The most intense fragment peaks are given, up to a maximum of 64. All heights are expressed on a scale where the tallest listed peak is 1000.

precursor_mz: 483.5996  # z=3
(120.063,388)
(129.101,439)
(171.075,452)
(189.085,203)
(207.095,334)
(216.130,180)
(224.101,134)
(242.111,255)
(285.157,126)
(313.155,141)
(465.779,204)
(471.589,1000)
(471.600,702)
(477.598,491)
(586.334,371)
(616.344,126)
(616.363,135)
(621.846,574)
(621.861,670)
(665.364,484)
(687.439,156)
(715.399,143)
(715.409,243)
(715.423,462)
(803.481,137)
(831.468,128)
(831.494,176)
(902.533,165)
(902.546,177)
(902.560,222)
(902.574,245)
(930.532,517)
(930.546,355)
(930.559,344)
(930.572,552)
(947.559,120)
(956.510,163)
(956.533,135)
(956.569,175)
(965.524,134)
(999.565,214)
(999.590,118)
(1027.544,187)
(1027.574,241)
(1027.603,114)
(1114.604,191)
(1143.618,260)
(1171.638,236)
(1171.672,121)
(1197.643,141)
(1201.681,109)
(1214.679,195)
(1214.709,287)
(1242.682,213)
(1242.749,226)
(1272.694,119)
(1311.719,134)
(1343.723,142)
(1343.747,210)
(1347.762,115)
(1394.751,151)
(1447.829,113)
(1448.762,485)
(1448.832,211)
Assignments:
  207.095 y2 +ST
  216.130 b2 +SK
  831.494 b8
  930.546 b9 +V
  465.779 b9++
  1027.603 b10 +P
  1171.672 b12 +SG
  586.334 b12++
  1242.682 b13 +A
  621.846 b13++
  665.364 b14++ +S
  189.085 y2-H2O
  1343.747 y14-H2O
  1311.719 b14-H2O
  803.481 a8
  477.598 p-H2O+++
  224.101 int(PSG-H2O)
  242.111 int(PSG)
Sequence: SKGLFRAAVPSGAST
Confidence: almost certain
Not ruled out: none
Formula: C63H105N19O20
Monoisotopic mass: 1447.7783 Da
Share of listed intensity explained: 28%
Bond coverage: 7 of 14
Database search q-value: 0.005
Protein: Alpha-enolase (ENO1, P06733)
Residues the ladder does not order: S1-K2, G3-A8, S11-G12

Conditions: Sample organism: Homo sapiens. No protease was added before measurement. MS instrument: TripleTOF 5600.